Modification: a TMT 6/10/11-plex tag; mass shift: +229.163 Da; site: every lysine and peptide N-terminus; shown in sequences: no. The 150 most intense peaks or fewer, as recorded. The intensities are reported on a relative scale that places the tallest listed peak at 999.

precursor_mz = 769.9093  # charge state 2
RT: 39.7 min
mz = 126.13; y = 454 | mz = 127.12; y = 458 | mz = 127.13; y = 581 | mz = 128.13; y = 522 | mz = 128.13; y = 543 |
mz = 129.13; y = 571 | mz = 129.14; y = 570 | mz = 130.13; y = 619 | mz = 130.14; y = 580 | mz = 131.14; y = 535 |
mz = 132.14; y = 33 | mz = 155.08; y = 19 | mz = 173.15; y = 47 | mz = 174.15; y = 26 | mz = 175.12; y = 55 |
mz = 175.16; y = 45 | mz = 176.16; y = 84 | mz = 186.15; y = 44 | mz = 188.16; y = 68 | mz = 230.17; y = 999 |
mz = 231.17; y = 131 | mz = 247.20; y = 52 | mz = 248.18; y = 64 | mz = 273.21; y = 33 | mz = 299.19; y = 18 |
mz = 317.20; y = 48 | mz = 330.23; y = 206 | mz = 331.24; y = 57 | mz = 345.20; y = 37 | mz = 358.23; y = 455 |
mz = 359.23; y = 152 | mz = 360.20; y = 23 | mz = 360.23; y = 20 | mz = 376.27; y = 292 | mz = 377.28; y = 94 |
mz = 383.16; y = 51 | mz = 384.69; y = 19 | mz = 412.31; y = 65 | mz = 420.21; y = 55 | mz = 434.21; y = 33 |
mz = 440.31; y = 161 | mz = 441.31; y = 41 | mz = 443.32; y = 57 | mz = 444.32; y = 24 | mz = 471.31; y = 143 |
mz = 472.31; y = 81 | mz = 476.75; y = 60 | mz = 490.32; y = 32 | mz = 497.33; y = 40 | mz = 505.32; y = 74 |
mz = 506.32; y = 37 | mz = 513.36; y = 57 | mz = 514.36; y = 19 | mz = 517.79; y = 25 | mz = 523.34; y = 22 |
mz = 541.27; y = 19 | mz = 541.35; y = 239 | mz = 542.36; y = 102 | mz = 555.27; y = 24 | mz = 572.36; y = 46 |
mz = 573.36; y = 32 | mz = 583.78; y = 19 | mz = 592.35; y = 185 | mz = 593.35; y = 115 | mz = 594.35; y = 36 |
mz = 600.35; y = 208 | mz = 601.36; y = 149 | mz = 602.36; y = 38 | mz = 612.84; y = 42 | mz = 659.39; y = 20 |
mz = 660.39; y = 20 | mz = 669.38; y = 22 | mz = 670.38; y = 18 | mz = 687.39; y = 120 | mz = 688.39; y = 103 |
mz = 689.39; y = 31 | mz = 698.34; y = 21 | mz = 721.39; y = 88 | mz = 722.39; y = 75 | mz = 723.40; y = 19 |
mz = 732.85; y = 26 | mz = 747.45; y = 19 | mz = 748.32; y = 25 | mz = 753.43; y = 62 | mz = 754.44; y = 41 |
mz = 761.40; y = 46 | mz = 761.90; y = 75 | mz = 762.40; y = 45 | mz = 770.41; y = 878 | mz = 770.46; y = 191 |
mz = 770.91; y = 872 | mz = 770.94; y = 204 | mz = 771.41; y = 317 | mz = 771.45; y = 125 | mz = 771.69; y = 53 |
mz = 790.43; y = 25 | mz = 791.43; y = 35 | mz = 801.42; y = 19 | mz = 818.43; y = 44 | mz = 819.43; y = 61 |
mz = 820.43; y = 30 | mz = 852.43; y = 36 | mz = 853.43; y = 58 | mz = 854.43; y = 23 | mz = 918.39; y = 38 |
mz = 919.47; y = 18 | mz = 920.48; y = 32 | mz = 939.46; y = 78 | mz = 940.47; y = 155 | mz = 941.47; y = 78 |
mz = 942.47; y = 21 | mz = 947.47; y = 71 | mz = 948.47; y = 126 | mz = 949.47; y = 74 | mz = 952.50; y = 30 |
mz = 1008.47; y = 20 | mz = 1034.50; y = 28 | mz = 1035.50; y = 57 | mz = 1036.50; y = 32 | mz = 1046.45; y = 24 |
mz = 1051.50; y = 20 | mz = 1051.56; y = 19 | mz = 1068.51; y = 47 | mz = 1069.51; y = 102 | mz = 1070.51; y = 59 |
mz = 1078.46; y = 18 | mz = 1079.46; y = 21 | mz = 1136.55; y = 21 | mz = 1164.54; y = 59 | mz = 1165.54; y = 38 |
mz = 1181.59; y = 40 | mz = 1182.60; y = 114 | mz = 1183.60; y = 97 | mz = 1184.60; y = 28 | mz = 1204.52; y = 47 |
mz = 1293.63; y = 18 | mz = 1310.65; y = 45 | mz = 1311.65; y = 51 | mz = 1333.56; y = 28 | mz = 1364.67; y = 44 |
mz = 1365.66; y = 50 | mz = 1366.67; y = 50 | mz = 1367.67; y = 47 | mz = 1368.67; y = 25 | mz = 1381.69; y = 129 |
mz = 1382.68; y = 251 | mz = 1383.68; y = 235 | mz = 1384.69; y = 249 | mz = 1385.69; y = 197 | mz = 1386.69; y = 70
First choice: QLESMESEK
Confidence: secure
Molecular formula: C59[13C]8H113N13[15N]2O23S
Monoisotopic mass: 1537.8064 Da
Mass error: -1.5 ppm
Share of listed intensity explained: 56%
Measured neutral mass: 1537.804 Da
Peak labels: y1 376.27, y2 505.32, y3 592.35, y4 721.39, y5 852.43, y6 939.46, y7 1068.51, y8 1181.59, b1 358.23, b2 471.31, b3 600.35, b4 687.39, b5 818.43, b6 947.47, b7 1034.50, b4-H2O 669.38, a1 330.23, a2 443.32, a3 572.36, a4 659.39, a5 790.43, a6 919.47, intact tag 230.17, reporter ion 126.13, reporter ion 127.12, reporter ion 127.13, reporter ion 128.13, reporter ion 128.13, reporter ion 129.13, reporter ion 129.14, reporter ion 130.13, reporter ion 130.14, reporter ion 131.14, reporter ion isotope 132.14, intact tag isotope 231.17, a1 isotope 331.24, b1 isotope 359.23, b1 2nd isotope 360.23, y1 isotope 377.28, a2 isotope 444.32, b2 isotope 472.31, y2 isotope 506.32, a3 isotope 573.36, y3 isotope 593.35, y3 2nd isotope 594.35, b3 isotope 601.36, b3 2nd isotope 602.36, b4-H2O isotope 670.38, b4 isotope 688.39, b4 2nd isotope 689.39, y4 isotope 722.39, y4 2nd isotope 723.40

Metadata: Organism(s): Drosophila melanogaster. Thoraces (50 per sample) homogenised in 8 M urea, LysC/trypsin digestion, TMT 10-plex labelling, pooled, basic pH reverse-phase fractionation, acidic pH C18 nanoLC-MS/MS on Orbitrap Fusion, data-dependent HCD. Sample details: run type: fraction series; strain: w1118; material: thorax (skeletal muscle), male; mixed conditions: age 1 week and 8 weeks; fraction: 4. The peptides result from digestion with trypsin. Fragmentation was carried out by HCD, with Orbitrap Fusion as the instrument.